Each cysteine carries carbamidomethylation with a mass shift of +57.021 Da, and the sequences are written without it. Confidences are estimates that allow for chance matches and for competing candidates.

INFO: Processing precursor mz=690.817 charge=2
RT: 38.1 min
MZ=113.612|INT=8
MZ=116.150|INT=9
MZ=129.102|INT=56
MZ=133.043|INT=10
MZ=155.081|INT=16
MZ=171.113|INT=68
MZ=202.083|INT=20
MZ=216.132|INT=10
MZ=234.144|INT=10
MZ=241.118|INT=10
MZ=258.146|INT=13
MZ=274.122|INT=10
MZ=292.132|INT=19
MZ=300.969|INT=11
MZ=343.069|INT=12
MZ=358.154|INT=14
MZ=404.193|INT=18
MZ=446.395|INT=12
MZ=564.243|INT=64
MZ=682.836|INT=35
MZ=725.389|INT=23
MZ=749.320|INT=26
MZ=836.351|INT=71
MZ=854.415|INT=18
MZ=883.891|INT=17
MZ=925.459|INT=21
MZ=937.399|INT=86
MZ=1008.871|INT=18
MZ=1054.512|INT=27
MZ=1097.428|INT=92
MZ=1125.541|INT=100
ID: VAICTSNAP[Oxidation]M[Oxidation]ER
Reliability: likely
Assigned peaks:
564.24 → y_4
749.32 → y_6
836.35 → y_7
937.40 → y_8
1097.43 → y_9
171.11 → b_2
202.08 → int SN
274.12 → int IC
133.04 → immonium C(cam)

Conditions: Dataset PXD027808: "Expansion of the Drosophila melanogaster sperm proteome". The material is from Drosophila melanogaster. Experimental condition: strain: w1118; material: sperm from seminal vesicles; time: 7 days old; medium: cornmeal medium. The protein sample was treated with trypsin for digestion. Spectra from Q Exactive.